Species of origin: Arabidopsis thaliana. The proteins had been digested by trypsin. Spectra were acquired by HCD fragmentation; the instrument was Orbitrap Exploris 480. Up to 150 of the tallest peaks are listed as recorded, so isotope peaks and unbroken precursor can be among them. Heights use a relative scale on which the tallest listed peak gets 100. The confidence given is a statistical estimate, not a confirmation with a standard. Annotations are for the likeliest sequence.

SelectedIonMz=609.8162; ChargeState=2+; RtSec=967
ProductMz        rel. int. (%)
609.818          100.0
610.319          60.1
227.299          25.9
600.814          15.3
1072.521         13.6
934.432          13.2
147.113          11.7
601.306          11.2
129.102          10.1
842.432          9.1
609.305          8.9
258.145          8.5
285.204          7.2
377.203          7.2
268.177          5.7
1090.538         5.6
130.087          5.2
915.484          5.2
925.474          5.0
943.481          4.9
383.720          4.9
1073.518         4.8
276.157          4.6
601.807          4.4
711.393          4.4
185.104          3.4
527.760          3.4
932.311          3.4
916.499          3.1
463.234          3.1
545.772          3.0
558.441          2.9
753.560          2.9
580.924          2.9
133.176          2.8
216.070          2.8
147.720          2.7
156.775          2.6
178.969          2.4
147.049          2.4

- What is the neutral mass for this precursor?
  Applying (m/z − 1.00728) × 2 yields 1217.618 Da.

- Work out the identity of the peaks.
  147.11 -> y1+, 276.16 -> y2+, 377.20 -> y3+, 934.43 -> y8+, 1090.54 -> y9+, 545.77 -> y9++, 285.20 -> b2+, 711.39 -> b6+, 842.43 -> b7+, 943.48 -> b8+, 1072.52 -> b9+, 129.10 -> y1-H2O+, 130.09 -> y1-NH3+, 258.15 -> y2-H2O+, 268.18 -> b2-NH3+, 925.47 -> b8-H2O+, 463.23 -> b8-H2O++, 527.76 -> b9-H2O++, 915.48 -> a8+, 600.81 -> parent-H2O++, 601.31 -> parent-NH3++, 609.82 -> parent++, 601.81 -> parent-NH3++ 13C, 610.32 -> parent++ 13C, 1073.52 -> b9+ 13C

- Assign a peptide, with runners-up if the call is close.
  KRPSNQMTEK
ID confidence: firm